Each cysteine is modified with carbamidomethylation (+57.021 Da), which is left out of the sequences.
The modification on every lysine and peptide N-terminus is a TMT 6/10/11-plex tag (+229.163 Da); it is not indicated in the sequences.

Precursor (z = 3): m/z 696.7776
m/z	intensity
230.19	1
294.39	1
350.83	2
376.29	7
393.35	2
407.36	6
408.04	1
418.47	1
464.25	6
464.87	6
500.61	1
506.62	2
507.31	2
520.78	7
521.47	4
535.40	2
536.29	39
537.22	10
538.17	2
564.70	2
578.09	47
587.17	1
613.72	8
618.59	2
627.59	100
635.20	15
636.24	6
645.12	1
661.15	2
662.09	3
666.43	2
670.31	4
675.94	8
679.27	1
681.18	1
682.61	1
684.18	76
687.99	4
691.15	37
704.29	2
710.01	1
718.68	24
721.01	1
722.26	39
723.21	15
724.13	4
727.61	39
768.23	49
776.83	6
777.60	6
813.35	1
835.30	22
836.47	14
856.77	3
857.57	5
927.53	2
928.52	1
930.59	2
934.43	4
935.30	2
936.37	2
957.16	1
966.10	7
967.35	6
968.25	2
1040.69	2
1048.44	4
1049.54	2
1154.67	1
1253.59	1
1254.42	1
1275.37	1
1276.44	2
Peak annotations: 376.29 is y1, 536.29 is y2, 635.20 is y3, 722.26 is y4, 835.30 is y5, 934.43 is y6, 1048.44 is y7, 350.83 is b2++, 407.36 is b3++, 464.25 is b4++, 520.78 is b5++, 578.09 is b6++, 627.59 is b7++, 684.18 is b8++, 727.61 is b9++, 776.83 is b10++, 856.77 is b11++, 718.68 is b9-H2O++, 537.22 is y2 iso1, 636.24 is y3 iso1, 723.21 is y4 iso1, 836.47 is y5 iso1, 935.30 is y6 iso1, 1049.54 is y7 iso1
Suggested sequence: KLININVLSVCK, 99%
Molecular formula: C86[13C]12H173N20[15N]3O23S
Mass error: +0.0 ppm
Explained intensity: 71%
Cleavages seen: 10 of 11
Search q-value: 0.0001
Residues the ladder does not order: K1-L2

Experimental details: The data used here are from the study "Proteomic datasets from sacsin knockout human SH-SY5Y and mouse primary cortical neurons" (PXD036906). The sample is from Mus musculus. Digestion enzyme: trypsin. Spectra were acquired by CID fragmentation. Expect fragment mass errors of up to 0.5 m/z.